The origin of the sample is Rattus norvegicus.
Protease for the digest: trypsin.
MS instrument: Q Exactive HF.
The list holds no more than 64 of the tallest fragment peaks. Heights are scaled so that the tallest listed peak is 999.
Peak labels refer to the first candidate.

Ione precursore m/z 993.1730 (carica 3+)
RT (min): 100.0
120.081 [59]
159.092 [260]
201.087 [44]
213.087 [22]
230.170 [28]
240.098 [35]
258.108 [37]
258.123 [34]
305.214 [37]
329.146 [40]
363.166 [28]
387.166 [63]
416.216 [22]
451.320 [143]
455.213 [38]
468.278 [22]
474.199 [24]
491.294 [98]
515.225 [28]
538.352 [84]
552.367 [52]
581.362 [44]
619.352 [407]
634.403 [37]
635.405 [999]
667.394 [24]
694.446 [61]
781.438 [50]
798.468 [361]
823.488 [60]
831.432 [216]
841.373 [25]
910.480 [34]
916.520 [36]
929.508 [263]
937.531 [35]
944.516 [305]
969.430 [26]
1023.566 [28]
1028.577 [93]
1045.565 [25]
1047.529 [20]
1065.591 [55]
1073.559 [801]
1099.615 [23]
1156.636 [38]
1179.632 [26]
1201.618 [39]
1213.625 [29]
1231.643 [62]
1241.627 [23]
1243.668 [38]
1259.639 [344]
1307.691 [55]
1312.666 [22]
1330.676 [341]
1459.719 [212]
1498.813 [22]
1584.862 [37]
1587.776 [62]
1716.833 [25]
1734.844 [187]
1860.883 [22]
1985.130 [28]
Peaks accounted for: y1 at 451.320, y2 at 538.352, y3 at 635.405, y4 at 798.468, y5 at 929.508, y6 at 1028.577, y7 at 1099.615, y8 at 1156.636, y9 at 1243.668, b1 at 491.294, b2 at 619.352, b4 at 831.432, b5 at 944.516, b6 at 1073.559, b7 at 1259.639, b8 at 1330.676, b9 at 1459.719, b10 at 1587.776, b11 at 1734.844, y4-NH3 at 781.438, b7-H2O at 1241.627, b8-H2O at 1312.666, b11-H2O at 1716.833, b13-H2O at 1860.883, a5 at 916.520, a6 at 1045.565, a7 at 1231.643, internal AE at 201.087, internal PD at 213.087, internal EQ-H2O at 240.098, internal EQ at 258.108, internal WA at 258.123, internal AEQ at 329.146, internal QFS at 363.166, internal EWA at 387.166, internal PDIE at 455.213, internal WAEQ at 515.225, imm(F) at 120.081, imm(W) at 159.092, tag ion at 305.214
Peptide candidates: {"[+304.2071]-WQPDIEWAEQFSGAVMYPSK[+304.2071]": "99%"}
Modifications: a TMTpro tag on the N-terminus and a TMTpro tag on K20 | Formula: C126[13C]14H203N27[15N]4O38S | Theoretical neutral mass: 2976.4977 Da | Error: -0.2 ppm | Intensity explained: 88% | Cleavages seen: 18 of 19 | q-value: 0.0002